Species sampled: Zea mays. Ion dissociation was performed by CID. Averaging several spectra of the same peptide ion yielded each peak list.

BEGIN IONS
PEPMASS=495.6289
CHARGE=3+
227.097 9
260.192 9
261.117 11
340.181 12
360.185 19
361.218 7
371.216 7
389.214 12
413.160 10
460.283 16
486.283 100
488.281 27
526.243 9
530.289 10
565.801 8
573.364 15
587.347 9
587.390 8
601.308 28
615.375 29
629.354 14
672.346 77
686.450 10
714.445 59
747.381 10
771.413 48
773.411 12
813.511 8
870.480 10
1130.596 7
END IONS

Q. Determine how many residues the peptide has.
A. 13 amino acid residues.

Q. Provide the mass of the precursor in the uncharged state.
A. The neutral mass is 1483.865 Da, from (m/z − 1.00728) × 3.

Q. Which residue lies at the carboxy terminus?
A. Lysine, written K.

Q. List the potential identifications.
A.
1. LLKPYVVADPEIK	99%

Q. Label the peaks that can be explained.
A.
227.097	PE internal
260.192	y2
261.117	PY internal
340.181	PEI internal
360.185	PYV internal
389.214	KPY internal
413.160	ADPE internal
486.283	y4
488.281	KPYV internal
530.289	PYVVA internal
565.801	y10^2
587.390	a5
601.308	y5
615.375	b5
672.346	y6
686.450	a6
714.445	b6
771.413	y7
813.511	b7
870.480	y8
1130.596	y10

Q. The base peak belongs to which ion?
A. mz=486.283; ion=y4; description=the last 4 residues (PEIK), charge 1+